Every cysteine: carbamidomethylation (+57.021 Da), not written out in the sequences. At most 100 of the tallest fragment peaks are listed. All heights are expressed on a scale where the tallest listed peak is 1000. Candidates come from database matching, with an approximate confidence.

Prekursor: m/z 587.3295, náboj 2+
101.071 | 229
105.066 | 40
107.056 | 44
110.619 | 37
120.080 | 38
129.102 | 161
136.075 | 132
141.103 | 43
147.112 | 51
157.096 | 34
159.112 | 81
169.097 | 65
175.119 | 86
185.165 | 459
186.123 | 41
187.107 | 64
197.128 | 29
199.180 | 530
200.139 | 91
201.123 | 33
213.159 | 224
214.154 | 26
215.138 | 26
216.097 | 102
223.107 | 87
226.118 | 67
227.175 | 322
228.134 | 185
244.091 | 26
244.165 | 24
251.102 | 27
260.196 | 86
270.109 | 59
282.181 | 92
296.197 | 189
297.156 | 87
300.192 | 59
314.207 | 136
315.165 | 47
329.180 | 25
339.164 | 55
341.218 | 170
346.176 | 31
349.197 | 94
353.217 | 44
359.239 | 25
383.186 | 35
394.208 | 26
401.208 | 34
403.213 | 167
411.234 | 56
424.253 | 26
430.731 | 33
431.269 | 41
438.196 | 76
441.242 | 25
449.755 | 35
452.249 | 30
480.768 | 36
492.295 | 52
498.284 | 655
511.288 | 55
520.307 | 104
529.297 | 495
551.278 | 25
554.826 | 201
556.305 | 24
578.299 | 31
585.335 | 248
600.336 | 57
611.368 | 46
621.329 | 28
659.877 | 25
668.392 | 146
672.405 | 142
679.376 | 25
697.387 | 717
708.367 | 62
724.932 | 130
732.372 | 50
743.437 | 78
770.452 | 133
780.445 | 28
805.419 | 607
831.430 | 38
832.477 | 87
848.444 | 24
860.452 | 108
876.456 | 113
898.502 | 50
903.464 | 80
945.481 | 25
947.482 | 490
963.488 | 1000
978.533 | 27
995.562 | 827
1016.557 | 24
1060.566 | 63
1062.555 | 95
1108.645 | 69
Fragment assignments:
ion	m/z
y7	697.387
a2	199.180
y5	529.297
y9	947.482
b2	227.175
b3-H2O	296.197
y1-H2O	129.102
b3	314.207
Y immonium	136.075
y8	860.452
y7^2	349.197
y2	260.196
internal PAPGD	438.196
internal APG	226.118
y10	1060.566
internal PGD	270.109
y6	600.336
y5-H2O	511.288
y1	147.112
y8^2	430.731
internal PAPGDL	551.278
y7-H2O	679.376
Candidates:
#1 ILSYPAPGDLK [0.99]
Monoisotopic mass: 1172.6441 Da; Precursor mass error: +0.3 ppm; Share of listed intensity explained: 32%; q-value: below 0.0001; Stretches of unproven order: P7-D9
Probable second peptide in the scan: IVSAPSEGLFR (2+), giving y1 175.119, b2 213.159, b3 300.192, y4 492.295, y6 708.367, y7 805.419, y8 876.456, y9 963.488, y10 1062.555

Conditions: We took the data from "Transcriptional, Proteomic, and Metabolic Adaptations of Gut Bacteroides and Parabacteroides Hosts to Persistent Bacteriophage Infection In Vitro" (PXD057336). Peptides were generated by digestion with trypsin. Instrument = Orbitrap Exploris 480; fragmentation = HCD.